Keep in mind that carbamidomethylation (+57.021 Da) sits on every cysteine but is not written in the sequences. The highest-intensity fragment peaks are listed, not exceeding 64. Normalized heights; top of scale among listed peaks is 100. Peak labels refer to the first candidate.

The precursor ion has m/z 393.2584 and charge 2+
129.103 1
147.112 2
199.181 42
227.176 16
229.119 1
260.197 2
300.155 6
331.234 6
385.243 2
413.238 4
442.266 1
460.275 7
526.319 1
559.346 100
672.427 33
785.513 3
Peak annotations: y1 +K 147.112 | y2 +L 260.197 | y3 +A 331.234 | y4 +E 460.275 | y5 +V 559.346 | y6 +I 672.427 | b2 +II 227.176 | b5 +VEA 526.319 | y1-H2O 129.103 | y4-H2O 442.266 | a2 199.181 | precursor 785.513 | int. VE 229.119 | int. VEA 300.155 | int. IVEA 413.238
Interpretation: IIVEALK
Confidence in the match: 0.99
Chemical formula: C37H68N8O10; Precursor mass error: -4.6 ppm; Observed mass: 784.502 Da; Order not shown by the fragments: none

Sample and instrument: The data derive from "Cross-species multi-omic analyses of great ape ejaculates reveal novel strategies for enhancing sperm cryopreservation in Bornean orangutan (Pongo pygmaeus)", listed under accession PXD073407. Organisms in this study: Pan troglodytes and Pongo pygmaeus. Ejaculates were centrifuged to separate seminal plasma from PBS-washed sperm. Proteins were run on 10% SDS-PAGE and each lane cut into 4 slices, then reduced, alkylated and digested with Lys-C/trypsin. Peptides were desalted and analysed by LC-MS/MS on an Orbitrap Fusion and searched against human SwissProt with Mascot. Sample details: material: seminal plasma. Protease for the digest: trypsin. Spectra were acquired on Orbitrap Fusion.